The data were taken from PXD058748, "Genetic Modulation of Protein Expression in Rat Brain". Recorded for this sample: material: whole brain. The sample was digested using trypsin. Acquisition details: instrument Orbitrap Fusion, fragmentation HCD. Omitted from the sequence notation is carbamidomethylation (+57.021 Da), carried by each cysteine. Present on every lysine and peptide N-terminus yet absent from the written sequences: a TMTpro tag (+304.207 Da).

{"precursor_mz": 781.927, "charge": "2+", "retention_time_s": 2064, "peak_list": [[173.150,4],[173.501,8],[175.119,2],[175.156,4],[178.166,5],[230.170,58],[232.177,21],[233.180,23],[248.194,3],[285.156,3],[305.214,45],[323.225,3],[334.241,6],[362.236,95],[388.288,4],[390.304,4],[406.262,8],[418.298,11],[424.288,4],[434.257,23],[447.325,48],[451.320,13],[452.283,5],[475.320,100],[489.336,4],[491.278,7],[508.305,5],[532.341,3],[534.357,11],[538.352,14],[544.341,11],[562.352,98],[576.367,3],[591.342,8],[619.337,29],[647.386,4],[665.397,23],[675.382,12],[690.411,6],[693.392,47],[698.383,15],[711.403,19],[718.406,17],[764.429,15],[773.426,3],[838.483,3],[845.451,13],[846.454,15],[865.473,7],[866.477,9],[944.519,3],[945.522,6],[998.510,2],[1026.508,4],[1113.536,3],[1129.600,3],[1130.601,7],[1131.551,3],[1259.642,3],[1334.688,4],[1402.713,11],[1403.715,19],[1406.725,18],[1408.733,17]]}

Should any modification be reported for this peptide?
None to report.

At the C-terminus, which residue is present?
K, lysine.

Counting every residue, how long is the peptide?
A total of 8 residues.

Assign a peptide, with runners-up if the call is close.
EGQVFCSK
Reliability: 99%
Runners-up: none found

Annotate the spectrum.
y1 = 451.32 | y2 = 538.35 | y3 = 698.38 | y4 = 845.45 | y5 = 944.52 | y7 = 1129.60 | b1 = 434.26 | b2 = 491.28 | b3 = 619.34 | b4 = 718.41 | b5 = 865.47 | a1 = 406.26 | a3 = 591.34 | a4 = 690.41 | whole tag = 305.21

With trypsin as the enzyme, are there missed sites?
No missed sites.